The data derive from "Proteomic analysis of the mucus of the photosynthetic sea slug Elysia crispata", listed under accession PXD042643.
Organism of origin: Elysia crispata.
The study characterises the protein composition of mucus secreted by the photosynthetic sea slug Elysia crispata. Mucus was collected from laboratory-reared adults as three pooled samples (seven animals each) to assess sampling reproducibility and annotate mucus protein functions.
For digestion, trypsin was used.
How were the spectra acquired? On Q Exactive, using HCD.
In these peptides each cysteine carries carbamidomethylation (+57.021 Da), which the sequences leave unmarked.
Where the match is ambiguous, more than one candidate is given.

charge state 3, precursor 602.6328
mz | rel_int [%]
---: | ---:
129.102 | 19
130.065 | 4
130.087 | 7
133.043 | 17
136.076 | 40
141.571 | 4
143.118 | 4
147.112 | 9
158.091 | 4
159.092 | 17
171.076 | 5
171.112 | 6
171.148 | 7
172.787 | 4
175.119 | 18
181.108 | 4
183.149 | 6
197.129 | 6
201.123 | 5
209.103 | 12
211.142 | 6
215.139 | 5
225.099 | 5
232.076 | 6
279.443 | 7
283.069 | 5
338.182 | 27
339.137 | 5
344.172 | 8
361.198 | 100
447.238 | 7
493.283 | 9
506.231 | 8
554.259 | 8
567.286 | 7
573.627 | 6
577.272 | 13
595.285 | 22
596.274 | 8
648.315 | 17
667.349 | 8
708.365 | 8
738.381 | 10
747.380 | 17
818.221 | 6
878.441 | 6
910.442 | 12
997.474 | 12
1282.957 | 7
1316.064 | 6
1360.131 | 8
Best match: HAVESALTSYVNSHYK
How sure: firm
Other candidates: none
Modified residues: none; Chemical formula: C80H120N22O26; Precursor error: +1.2 ppm; Matched intensity: 38%; Bond coverage: 9 of 15; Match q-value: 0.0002; Species: Elysia crispata; Observed mass: 1804.877 Da; Order not fixed by the main ion series: H1-A2, V3-A6, N12-S13, H14-Y15
Fragment matches: 129.102: y1-H2O, 130.087: y1-NH3, 136.076: Y immonium, 147.112: y1, 181.108: a2, 209.103: b2, 447.238: y3, 506.231: b5-H2O, 567.286: a6, 577.272: b6-H2O, 595.285: b6, 648.315: y5, 708.365: b7, 747.380: y6, 878.441: b9-H2O, 910.442: y7, 997.474: y8